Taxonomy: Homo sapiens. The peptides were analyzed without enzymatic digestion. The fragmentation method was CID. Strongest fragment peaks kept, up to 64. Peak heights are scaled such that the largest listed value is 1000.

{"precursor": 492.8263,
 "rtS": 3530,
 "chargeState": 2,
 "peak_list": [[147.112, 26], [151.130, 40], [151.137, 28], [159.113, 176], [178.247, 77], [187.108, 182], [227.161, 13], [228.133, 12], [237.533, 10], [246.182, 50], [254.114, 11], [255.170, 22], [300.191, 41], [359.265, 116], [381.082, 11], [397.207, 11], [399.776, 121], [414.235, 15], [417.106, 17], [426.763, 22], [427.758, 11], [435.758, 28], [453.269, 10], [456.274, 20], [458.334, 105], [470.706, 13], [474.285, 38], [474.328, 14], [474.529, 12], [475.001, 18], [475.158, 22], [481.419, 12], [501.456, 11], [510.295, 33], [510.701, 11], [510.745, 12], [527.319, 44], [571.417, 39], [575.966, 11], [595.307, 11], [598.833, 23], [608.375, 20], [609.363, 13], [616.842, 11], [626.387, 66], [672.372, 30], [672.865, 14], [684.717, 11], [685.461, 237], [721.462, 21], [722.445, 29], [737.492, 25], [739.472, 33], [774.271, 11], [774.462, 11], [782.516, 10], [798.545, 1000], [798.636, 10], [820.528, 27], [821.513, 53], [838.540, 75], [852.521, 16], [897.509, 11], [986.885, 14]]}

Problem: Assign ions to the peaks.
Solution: 147.112 y1, 159.113 a2, 187.108 b2, 228.133 int(LN), 246.182 y2, 300.191 b3, 359.265 y3, 397.207 b4-NH3, 399.776 y7++, 414.235 b4, 458.334 y4, 510.295 b5-NH3, 527.319 b5, 571.417 y5, 608.375 b6-H2O, 609.363 b6-NH3, 626.387 b6, 685.461 y6, 721.462 b7-H2O, 722.445 b7-NH3, 739.472 b7, 798.545 y7, 820.528 b8-H2O, 821.513 b8-NH3, 838.540 b8

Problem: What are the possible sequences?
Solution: SVLNLVIVK (99%)

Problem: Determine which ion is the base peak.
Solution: The signal at m/z 798.545 corresponds to y7, namely the last 7 residues (LNLVIVK), charge 1+.

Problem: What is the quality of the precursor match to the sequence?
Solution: Computed m/z 492.8262, giving +0.1 ppm error.

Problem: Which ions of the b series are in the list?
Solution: b2, b3, b4, b5, b6, b7 and b8.

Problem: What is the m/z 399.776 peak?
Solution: The ion y7++ gives the peak at m/z 399.776; it corresponds to the last 7 residues (LNLVIVK), charge 2+.